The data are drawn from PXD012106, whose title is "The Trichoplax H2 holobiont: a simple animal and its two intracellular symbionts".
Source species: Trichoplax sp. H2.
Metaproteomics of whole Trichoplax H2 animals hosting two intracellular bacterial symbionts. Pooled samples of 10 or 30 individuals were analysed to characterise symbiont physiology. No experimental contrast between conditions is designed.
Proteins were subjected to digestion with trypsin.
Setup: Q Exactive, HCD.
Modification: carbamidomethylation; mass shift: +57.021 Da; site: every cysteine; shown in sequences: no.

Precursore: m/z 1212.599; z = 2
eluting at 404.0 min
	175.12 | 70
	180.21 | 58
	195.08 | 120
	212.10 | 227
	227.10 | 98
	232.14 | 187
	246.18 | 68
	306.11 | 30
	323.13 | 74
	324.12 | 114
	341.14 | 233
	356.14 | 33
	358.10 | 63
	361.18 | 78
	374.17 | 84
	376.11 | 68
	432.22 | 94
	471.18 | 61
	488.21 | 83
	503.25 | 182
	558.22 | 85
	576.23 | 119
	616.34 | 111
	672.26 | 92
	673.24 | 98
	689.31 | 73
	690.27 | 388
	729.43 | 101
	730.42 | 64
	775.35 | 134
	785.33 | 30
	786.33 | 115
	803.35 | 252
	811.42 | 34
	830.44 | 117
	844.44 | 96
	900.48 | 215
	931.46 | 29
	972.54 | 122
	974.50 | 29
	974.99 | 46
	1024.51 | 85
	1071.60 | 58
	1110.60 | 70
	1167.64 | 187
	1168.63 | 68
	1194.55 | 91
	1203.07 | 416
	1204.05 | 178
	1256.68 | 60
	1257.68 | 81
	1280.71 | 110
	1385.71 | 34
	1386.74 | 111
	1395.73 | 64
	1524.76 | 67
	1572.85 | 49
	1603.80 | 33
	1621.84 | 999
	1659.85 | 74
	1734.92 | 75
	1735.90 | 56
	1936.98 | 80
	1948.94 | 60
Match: NPEFSDIPEDLGPLPEEWIVK [high, 99%]
Bonds covered: 11 of 20
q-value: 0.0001
Protein match: Uncharacterized protein (TRIADDRAFT_24598, B3RUE9)
Location: 220-240
Order not fixed by the main ion series: N1-P2, S5-D6, P8-E9, P13-L14, P15-I19, V20-K21
Explained peaks: 195.08: b2-17 | 212.10: b2 | 227.10: int(PE) | 246.18: y2 | 323.13: b3-18 | 324.12: b3-17 | 341.14: b3 | 356.14: int(PEE) | 374.17: int(PEF) | 471.18: b4-17 | 488.21: b4 | 558.22: b5-17 | 576.23: int(PEFSD) | 672.26: b6-18 | 673.24: b6-17 | 689.31: int(PEFSDI) | 690.27: b6 | 775.35: a7 | 785.33: b7-18 | 786.33: b7-17 | 803.35: b7 | 811.42: y14^2 | 900.48: y7 | 1110.60: y9 | 1167.64: y10 | 1280.71: y11 | 1395.73: y12 | 1621.84: y14 | 1734.92: y15 | 1936.98: y17